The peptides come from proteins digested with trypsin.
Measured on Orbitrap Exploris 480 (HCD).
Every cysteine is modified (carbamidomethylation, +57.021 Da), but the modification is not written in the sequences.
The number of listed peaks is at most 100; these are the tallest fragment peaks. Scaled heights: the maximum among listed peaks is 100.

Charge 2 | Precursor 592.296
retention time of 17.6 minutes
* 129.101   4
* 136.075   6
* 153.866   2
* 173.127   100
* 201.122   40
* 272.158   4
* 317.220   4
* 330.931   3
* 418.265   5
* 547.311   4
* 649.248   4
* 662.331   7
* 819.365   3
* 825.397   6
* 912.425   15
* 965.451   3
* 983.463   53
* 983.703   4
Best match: TVASYDETVAK
Chance of being right: 99%
PTMs: none | Formula: C51H82N12O20 | Matched intensity: 94% | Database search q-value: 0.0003 | Precursor neutral mass: 1182.577 Da
Annotation: 317.220: y3, 418.265: y4, 547.311: y5, 662.331: y6, 825.397: y7, 912.425: y8, 983.463: y9, 201.122: b2, 272.158: b3, 129.101: y1-H2O, 965.451: y9-H2O, 173.127: a2, 136.075: immonium Y